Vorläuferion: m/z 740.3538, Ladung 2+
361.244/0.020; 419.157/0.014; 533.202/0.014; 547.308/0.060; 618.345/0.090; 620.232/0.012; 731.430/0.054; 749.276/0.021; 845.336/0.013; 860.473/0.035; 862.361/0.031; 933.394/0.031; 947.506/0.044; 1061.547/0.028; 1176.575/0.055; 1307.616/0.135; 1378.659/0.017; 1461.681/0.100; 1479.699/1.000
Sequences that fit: {"TAMDNSEIAGEK(hib)K": 0.90}
Mods: hydroxyisobutyrylation on K12
Formula: C60H102N16O25S
Theoretical neutral mass: 1478.6923 Da
Intensity explained: 94%
Bonds covered: 10 of 12
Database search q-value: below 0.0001
Peaks accounted for:
361.24: y(2)
547.31: y(4)
618.35: y(5)
731.43: y(6)
860.47: y(7)
947.51: y(8)
1061.55: y(9)
1176.58: y(10)
1307.62: y(11)
1378.66: y(12)
419.16: b(4)
533.20: b(5)
620.23: b(6)
749.28: b(7)
862.36: b(8)
933.39: b(9)
845.34: b(8)-NH3
1479.70: precursor

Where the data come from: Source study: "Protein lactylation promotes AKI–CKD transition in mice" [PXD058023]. The sample was taken from Mus musculus. The digest was prepared with trypsin. Spectrometer: timsTOF Pro. The software merged each recognised isotope cluster into one peak at charge 1.